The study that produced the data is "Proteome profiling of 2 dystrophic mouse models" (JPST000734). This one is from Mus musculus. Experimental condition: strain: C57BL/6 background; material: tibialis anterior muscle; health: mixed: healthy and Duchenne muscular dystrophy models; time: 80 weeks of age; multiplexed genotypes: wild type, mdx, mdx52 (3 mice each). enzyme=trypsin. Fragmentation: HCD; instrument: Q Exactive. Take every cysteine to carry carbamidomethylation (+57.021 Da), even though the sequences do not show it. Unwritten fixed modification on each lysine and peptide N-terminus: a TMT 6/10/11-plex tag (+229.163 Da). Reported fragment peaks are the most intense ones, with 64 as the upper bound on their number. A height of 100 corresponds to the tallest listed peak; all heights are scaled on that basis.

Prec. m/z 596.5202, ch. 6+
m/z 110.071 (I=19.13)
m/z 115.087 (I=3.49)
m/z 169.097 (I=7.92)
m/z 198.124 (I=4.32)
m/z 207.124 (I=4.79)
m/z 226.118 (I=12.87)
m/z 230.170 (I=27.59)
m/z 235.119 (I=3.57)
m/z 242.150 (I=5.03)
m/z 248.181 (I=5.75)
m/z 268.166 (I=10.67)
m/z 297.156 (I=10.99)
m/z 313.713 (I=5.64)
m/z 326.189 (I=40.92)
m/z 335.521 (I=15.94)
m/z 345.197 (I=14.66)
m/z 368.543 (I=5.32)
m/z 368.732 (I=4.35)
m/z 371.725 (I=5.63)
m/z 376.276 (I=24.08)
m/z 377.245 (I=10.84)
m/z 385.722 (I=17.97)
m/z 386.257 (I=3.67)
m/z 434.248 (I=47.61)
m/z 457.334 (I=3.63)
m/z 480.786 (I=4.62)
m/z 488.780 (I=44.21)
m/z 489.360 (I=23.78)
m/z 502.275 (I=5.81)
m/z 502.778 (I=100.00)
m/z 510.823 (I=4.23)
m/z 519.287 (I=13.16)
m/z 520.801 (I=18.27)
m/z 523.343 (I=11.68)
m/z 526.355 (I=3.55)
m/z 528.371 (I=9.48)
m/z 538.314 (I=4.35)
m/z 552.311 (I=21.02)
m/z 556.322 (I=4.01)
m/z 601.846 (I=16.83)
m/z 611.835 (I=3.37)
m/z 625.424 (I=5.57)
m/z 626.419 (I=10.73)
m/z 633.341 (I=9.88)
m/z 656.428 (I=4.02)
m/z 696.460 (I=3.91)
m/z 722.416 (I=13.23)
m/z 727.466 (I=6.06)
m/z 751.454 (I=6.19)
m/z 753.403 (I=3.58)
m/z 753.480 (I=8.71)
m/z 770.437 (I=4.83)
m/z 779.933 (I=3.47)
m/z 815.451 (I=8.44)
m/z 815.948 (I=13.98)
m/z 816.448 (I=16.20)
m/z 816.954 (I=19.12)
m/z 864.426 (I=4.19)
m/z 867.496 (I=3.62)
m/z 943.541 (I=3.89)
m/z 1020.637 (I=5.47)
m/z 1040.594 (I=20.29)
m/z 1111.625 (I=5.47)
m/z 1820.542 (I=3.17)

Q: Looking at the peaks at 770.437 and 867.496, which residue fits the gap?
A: That is a gap of 97.059, so it matches proline (P) (residue mass 97.053).

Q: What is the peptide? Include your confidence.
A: RPASEPHVVPQAVKPAVIQAPSETHIK (99%)

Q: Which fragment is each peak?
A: 110.071 is immonium H, 169.097 is PA internal, 198.124 is PQ-CO internal, 207.124 is PH-CO internal, 226.118 is PQ internal, 230.170 is tag ion, 235.119 is PH internal, 242.150 is IQ internal, 268.166 is PAV internal, 297.156 is PQA internal, 313.713 is y3^2+, 335.521 is b7^3+, 368.543 is b8^3+, 376.276 is y1, 385.722 is b5^2+, 434.248 is b6^2+, 457.334 is VK internal, 489.360 is y2, 502.778 is b7^2+, 520.801 is y7^2+, 526.355 is KPA internal, 528.371 is AVK internal, 552.311 is b8^2+, 556.322 is y8^2+, 601.846 is b9^2+, 611.835 is y9-NH3^2+, 625.424 is AVKP internal, 626.419 is y3, 656.428 is QAVK internal, 727.466 is y4, 753.403 is b5-NH3, 753.480 is PQAVK internal, 770.437 is b5, 867.496 is b6, 943.541 is y6, 1040.594 is y7, 1111.625 is y8

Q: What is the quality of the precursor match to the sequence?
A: The calculated value is m/z 596.5200, and the resulting error is +0.3 ppm.